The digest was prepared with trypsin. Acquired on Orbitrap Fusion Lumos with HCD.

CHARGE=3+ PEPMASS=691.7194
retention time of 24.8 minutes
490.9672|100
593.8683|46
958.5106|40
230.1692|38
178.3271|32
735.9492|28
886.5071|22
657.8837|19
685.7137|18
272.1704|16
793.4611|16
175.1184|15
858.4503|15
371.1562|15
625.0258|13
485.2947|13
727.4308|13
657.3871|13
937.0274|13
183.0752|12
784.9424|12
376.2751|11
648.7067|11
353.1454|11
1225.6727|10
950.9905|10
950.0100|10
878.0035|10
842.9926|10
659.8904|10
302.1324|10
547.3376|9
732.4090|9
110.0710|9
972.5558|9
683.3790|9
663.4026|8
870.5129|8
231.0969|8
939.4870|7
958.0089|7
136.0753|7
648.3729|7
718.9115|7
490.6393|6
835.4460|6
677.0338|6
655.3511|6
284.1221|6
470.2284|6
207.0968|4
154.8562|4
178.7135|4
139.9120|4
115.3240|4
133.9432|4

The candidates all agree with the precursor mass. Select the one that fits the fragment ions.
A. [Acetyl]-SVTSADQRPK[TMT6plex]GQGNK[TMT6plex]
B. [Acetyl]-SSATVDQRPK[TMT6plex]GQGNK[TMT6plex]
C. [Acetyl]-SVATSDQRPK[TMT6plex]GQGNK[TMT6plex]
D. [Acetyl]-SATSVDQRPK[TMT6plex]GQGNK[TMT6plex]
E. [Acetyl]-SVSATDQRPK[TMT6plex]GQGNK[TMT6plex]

D: [Acetyl]-SATSVDQRPK[TMT6plex]GQGNK[TMT6plex].

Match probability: 0.99
Interpreted peaks: 183.0752 b2-H2O+, 230.1692 tag ion, 284.1221 b3-H2O+, 302.1324 b3+, 371.1562 b4-H2O+, 376.2751 y1+, 470.2284 b5-H2O+, 547.3376 y3+, 593.8683 y7++, 625.0258 y13+++, 648.7067 y14+++, 657.3871 y4-H2O+, 663.4026 y8-NH3++, 685.7137 p-H2O+++, 727.4308 y9-NH3++, 732.4090 y5+, 735.9492 y9++, 784.9424 y10-NH3++, 793.4611 y10++, 842.9926 y11++, 878.0035 y12-NH3++, 886.5071 y12++, 937.0274 y13++, 972.5558 y14++